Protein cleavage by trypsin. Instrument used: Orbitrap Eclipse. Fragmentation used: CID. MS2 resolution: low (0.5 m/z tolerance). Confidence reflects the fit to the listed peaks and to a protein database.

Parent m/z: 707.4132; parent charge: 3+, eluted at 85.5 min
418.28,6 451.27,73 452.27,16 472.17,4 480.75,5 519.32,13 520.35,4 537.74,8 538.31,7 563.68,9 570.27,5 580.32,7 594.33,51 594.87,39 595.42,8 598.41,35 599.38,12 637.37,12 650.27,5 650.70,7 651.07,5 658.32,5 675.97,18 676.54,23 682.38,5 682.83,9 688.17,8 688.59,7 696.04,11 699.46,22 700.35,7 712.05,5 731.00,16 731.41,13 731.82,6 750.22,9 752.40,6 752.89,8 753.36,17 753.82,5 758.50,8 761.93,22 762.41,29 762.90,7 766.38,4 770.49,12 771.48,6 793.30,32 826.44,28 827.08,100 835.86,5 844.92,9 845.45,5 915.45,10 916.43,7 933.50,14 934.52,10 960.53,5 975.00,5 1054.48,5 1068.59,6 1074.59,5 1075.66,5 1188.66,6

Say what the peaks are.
{"451.27": "y1", "598.41": "y2", "699.46": "y3", "770.49": "y4", "933.50": "y5", "418.28": "b1", "519.32": "b2", "960.53": "b7", "480.75": "b7(2+)", "1074.59": "b8", "537.74": "b8(2+)", "594.33": "b9(2+)", "675.97": "b10(2+)", "762.41": "b12(2+)", "682.38": "y3-NH3", "915.45": "y5-H2O", "826.44": "b13-H2O(2+)", "452.27": "y1+i", "520.35": "b2+i", "599.38": "y2+i", "700.35": "y3+i", "771.48": "y4+i", "916.43": "y5-H2O+i", "934.52": "y5+i"}

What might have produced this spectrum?
1. (tmtpro)-ITPGSTVNIYATFK(tmtpro) [0.99]

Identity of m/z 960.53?
Peak m/z 960.53 -> b7: the first 7 residues (ITPGSTV), charge 1+.

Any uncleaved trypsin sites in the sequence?
No missed cleavages.